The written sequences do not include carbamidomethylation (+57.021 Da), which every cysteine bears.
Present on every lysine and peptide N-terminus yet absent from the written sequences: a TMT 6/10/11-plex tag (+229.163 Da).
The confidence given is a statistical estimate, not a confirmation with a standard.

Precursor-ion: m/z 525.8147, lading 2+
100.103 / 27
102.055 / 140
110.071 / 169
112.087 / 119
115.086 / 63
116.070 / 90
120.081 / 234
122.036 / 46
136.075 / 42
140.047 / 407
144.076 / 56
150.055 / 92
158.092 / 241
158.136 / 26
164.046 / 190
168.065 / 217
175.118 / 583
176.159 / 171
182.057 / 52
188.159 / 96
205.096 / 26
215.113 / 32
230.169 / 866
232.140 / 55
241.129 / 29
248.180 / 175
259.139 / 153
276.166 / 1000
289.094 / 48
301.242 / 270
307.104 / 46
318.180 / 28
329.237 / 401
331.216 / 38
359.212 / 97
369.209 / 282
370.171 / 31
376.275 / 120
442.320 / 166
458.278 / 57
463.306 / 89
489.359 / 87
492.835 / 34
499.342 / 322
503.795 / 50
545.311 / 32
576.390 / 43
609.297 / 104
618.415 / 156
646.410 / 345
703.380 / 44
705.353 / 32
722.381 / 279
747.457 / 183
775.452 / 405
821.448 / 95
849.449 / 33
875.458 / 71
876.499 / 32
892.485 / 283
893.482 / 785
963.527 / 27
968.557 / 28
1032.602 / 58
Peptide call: VLGFETR (90%)
Monoisotopic mass: 1049.6072 Da
Error: +7.2 ppm
Cleavages seen: 6 of 6
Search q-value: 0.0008
Species: Nematostella vectensis
Precursor neutral mass: 1049.615 Da
Annotated peaks:
imm E 102.055
imm R-NH3 112.087
imm F 120.081
y1-NH3 158.092
y1 175.118
internal-GF 205.096
whole tag 230.169
y2-NH3 259.139
y2 276.166
a1 301.242
internal-LGF 318.180
b1 329.237
b2 442.320
b3 499.342
y5 609.297
a4 618.415
b4 646.410
y6-NH3 705.353
y6 722.381
a5 747.457
b5 775.452
b6 876.499

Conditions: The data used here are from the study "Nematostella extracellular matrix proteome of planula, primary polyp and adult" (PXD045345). Sample source (organism): Nematostella vectensis. Enzymatic digestion was performed using trypsin. Data were collected on Q Exactive.